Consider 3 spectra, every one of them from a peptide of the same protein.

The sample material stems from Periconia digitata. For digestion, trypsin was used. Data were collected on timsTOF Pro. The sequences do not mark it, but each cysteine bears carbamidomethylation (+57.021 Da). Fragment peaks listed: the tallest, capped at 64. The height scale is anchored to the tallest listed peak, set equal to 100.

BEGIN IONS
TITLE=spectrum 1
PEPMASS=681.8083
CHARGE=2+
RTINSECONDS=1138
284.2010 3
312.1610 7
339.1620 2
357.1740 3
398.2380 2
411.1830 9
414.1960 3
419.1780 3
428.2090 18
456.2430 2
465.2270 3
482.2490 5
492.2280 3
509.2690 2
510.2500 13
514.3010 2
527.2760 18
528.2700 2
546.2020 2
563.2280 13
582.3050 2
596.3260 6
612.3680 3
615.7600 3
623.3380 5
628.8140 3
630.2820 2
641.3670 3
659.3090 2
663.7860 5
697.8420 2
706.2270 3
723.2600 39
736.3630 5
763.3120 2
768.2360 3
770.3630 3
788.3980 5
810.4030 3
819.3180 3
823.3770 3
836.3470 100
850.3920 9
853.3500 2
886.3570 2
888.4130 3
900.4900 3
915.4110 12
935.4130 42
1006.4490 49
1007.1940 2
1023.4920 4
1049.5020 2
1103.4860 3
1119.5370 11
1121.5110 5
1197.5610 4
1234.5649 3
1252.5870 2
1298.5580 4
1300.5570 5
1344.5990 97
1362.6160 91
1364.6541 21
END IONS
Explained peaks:
y4+ 563.2280
y5+ 723.2600
y6+ 836.3470
y7+ 935.4130
y8+ 1006.4490
y9+ 1119.5370
y10+ 1234.5649
b3+ 357.1740
b4+ 428.2090
b5+ 527.2760
y4-NH3+ 546.2020
y5-NH3+ 706.2270
y6-NH3+ 819.3180
b3-H2O+ 339.1620
b4-NH3+ 411.1830
b5-H2O+ 509.2690
b5-NH3+ 510.2500
b6-NH3+ 623.3380
prec+ 1362.6160
Candidates, best first:
  QDIAVLCNNCR	0.99

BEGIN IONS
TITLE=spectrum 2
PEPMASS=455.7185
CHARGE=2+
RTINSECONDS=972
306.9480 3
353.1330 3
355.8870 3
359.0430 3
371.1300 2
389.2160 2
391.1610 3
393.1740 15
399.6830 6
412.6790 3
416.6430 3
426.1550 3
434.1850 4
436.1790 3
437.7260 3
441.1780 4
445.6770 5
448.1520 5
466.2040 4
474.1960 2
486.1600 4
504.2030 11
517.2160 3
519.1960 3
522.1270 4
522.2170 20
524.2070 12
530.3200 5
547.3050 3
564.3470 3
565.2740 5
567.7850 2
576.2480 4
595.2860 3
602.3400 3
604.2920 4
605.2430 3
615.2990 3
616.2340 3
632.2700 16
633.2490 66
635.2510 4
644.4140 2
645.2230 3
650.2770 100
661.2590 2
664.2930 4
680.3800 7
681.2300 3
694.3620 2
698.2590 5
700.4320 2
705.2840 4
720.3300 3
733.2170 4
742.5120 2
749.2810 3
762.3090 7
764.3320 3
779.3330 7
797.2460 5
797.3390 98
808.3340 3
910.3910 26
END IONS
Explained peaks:
y3+ 393.1740
y4+ 522.2170
y5+ 650.2770
y6+ 797.3390
b3+ 389.2160
b6+ 764.3320
y4-H2O+ 504.2030
y5-NH3+ 633.2490
y6-H2O+ 779.3330
b5-NH3+ 632.2700
Candidates, best first:
  LFQEMDK	0.99

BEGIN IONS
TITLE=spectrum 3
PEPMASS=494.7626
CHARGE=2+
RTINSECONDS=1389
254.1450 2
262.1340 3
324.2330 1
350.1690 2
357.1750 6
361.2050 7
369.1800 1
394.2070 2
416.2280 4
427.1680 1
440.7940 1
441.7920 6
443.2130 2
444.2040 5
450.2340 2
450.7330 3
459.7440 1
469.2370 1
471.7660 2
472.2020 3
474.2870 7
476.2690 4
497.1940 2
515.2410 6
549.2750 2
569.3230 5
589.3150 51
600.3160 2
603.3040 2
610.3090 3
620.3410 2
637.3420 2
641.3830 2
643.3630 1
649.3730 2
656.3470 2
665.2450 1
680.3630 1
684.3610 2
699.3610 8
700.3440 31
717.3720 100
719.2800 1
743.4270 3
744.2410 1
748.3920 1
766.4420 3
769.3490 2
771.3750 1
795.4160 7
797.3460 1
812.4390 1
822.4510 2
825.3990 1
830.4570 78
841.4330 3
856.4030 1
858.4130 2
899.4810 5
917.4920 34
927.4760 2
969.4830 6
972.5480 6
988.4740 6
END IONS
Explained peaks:
y2+ 262.1340
y3+ 361.2050
y4+ 474.2870
y5+ 589.3150
y6+ 717.3720
y7+ 830.4570
y8+ 917.4920
b5+ 515.2410
y6-H2O+ 699.3610
y6-NH3+ 700.3440
y7-H2O+ 812.4390
y8-H2O+ 899.4810
y8-NH3++ 450.7330
b3-H2O+ 254.1450
b6-H2O+ 610.3090
b8-NH3+ 825.3990
internal LQD 357.1750
internal DIVD 443.2130
internal SLQD 444.2040
Candidates, best first:
  ASLQDIVDK	0.99

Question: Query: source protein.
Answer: Uncharacterized protein (PDIGIT_LOCUS6468, A0A9W4UCD8).

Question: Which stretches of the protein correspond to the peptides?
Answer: LFQEMDK (1086-1092), ASLQDIVDK (1247-1255), QDIAVLCNNCR (1323-1333).

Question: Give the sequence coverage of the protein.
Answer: 27/1391 residues (2%).